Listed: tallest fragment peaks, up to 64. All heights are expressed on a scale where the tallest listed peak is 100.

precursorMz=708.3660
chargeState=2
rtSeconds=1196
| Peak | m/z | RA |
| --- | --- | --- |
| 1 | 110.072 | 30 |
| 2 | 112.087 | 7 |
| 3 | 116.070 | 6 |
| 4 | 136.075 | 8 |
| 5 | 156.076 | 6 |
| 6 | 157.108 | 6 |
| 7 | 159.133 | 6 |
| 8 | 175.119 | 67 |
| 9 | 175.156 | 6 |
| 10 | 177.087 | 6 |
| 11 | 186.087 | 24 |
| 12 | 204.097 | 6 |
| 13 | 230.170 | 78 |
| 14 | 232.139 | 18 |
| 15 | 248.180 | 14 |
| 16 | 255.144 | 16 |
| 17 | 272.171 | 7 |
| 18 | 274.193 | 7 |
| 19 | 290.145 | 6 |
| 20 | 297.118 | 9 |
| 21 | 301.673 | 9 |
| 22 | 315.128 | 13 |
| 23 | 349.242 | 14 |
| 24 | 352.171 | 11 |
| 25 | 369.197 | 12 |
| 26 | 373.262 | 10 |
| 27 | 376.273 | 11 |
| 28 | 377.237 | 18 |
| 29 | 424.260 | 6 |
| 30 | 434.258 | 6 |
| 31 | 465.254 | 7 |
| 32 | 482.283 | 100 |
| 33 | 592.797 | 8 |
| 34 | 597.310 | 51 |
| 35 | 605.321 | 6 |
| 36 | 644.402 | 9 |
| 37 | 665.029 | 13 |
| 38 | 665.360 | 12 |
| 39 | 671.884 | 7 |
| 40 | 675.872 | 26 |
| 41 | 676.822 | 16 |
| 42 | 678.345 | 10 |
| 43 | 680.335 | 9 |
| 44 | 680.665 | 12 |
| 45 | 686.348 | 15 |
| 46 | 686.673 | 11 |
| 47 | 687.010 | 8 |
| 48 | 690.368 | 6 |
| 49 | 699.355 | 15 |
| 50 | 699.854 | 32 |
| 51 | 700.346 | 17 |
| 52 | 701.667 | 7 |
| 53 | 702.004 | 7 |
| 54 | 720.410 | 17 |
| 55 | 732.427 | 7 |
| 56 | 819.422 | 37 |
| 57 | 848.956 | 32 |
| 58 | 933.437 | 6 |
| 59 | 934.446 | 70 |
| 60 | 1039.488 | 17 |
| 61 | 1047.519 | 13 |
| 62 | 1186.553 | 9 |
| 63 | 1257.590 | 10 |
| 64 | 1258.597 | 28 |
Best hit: [TMT6plex]-FGGNVDDIHGR, probability 99%
Modified residues: a TMT 6/10/11-plex tag on the N-terminus | Molecular formula: C58[13C]4H95N18[15N]O19 | Calculated mass: 1414.7156 Da | Error: +1.3 ppm | Intensity explained: 57% | Cleavages seen: 8 of 10 | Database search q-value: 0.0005 | Protein match: histidine kinase (DQK91_00690, A0A6P1ZL03) | Protein's organism: Oceanidesulfovibrio marinus | Neutral mass: 1414.717 Da
Peak annotations: 175.119 is y1 +R, 232.139 is y2 +G, 369.197 is y3 +H, 482.283 is y4 +I, 597.310 is y5 +D, 1039.488 is y10, 377.237 is b1 +[TMT6plex]-F, 434.258 is b2 +G, 605.321 is b4 +GN, 819.422 is b6 +VD, 934.446 is b7 +D, 1047.519 is b8 +I, 592.797 is b9^2 +H, 157.108 is y1-H2O, 352.171 is y3-NH3, 465.254 is y4-NH3, 349.242 is a1, 699.355 is precursor-H2O^2, 699.854 is precursor-NH3^2, 110.072 is imm(H), 112.087 is imm(R-NH3), 230.170 is cleaved tag

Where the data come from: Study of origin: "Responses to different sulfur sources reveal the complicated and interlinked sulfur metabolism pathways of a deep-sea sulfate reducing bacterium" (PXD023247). The biological material was derived from Oceanidesulfovibrio marinus. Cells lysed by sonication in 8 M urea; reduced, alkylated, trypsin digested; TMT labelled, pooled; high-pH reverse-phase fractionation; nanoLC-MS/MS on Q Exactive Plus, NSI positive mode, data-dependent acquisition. Sample conditions: run type: fraction series; strain: CS1; material: cells. Enzyme: trypsin. These are HCD spectra acquired on Q Exactive Plus.